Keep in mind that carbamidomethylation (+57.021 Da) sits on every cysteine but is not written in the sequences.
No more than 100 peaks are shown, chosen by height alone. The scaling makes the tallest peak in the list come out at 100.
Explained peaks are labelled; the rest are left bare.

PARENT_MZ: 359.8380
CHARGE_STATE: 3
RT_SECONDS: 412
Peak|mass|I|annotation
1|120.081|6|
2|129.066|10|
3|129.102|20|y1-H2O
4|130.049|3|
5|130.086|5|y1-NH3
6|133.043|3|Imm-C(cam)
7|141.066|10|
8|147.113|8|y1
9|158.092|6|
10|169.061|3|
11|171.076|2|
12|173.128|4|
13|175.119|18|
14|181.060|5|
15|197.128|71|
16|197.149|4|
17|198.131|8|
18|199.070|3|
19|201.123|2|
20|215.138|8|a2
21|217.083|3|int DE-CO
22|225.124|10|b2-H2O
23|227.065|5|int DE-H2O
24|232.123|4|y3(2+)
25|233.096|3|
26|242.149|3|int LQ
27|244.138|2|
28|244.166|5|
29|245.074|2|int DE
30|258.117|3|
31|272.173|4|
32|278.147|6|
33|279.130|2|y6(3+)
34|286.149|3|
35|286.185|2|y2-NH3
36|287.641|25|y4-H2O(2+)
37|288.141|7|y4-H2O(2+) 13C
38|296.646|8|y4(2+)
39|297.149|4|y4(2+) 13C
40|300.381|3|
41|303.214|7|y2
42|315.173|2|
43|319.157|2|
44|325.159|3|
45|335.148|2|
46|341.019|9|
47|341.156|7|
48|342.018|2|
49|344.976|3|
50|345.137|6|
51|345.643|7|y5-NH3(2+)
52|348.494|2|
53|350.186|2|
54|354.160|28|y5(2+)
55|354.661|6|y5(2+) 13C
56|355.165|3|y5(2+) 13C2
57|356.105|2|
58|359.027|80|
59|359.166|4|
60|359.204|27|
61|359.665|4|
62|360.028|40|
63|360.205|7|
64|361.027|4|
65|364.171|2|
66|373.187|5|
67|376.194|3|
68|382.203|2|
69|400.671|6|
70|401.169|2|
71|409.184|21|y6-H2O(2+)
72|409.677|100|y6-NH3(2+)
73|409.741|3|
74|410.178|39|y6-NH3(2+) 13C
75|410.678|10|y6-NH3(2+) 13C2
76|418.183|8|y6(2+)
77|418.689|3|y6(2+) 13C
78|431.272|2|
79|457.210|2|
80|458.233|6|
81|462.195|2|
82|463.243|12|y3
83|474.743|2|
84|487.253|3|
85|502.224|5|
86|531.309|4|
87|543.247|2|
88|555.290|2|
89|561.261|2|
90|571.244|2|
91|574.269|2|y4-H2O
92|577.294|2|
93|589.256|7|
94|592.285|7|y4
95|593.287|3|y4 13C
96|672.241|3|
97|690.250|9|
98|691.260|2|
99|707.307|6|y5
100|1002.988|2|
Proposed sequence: ELQDECRK
How sure: 0.99
Alternative assignments: none
Mods: only the fixed ones
Chemical formula: C42H72N14O17S
Monoisotopic mass: 1076.4921 Da
Matched intensity: 45%
Bond coverage: 6 of 7
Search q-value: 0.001
Neutral mass: 1076.492 Da
Order not fixed by the main ion series: E1-L2

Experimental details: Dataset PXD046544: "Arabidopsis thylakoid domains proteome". Sample species: Arabidopsis thaliana. The sample: strain: Col-0; genotype: wild type; material: thylakoid grana fraction. enzyme=trypsin. The spectra come from Q Exactive, and fragmentation was by HCD.